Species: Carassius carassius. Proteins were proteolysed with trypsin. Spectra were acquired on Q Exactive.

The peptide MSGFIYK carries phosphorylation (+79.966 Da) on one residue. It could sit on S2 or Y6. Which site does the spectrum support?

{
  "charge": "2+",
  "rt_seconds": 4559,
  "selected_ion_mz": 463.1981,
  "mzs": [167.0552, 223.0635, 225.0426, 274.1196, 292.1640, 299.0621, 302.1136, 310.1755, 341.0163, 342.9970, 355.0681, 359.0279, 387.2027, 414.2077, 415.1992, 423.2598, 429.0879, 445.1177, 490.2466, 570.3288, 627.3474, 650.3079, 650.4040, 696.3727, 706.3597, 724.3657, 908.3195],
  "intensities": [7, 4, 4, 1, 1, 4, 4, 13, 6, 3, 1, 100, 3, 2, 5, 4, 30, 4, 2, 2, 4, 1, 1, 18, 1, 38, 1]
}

It is on S2, making the peptide MS[Phospho]GFIYK. A modification at S2 accounts for y2 at 310.1755, y3 at 423.2598 and y5 at 627.3474, whereas one at Y6 does not.

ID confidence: firm, 99%
Annotated peaks: 292.16 is y2-H2O; 310.18 is y2; 414.21 is parent-H3PO4++; 423.26 is y3; 570.33 is y4; 627.35 is y5; 696.37 is y6-H3PO4